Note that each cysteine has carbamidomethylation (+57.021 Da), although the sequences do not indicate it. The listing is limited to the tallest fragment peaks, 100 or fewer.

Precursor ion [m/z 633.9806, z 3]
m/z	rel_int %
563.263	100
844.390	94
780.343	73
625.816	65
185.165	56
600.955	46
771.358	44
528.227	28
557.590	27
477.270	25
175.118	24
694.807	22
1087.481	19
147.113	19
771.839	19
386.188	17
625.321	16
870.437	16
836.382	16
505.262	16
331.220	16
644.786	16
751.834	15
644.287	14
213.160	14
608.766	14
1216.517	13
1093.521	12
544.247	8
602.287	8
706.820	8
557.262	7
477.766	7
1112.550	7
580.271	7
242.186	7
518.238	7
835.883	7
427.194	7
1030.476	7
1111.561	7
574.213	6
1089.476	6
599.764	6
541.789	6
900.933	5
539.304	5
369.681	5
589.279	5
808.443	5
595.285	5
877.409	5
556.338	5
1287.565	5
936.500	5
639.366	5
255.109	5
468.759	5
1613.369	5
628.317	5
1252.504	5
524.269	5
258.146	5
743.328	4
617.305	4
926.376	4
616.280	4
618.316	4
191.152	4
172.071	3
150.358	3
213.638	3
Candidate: VLKGNTAEGCVHETQEK
Estimated probability: 99%
Other possibilities: n/a
Chemical formula: C78H130N24O29S
Precursor error: +2.3 ppm
Matched intensity: 64%
Backbone bonds with an ion: 13 of 16
Protein: Myb-binding protein 1A (MYBBP1A, Q9BQG0)
Protein's organism: Homo sapiens
Annotation: 147.113 = y1 +K, 505.262 = y4 +TQE, 771.358 = y6 +HE, 386.188 = y6++, 870.437 = y7 +V, 1030.476 = y8 +C, 1087.481 = y9 +G, 544.247 = y9++, 1216.517 = y10 +E, 608.766 = y10++, 1287.565 = y11 +A, 644.287 = y11++, 694.807 = y12++ +T, 751.834 = y13++ +N, 780.343 = y14++ +G, 844.390 = y15++ +K, 563.263 = y15+++, 900.933 = y16++ +L, 600.955 = y16+++, 213.160 = b2 +VL, 877.409 = b16++, 258.146 = y2-H2O, 599.764 = y10-H2O++, 743.328 = y13-NH3++, 771.839 = y14-NH3++, 835.883 = y15-NH3++, 1111.561 = b11-H2O, 1112.550 = b11-NH3, 185.165 = a2, 172.071 = GN internal, 242.186 = LK internal, 644.786 = y11++ 13C

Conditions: The sample was taken from Homo sapiens. Sample details: strain: HEK293T; material: cells. Cleavage enzyme: trypsin. Fragmentation type: HCD.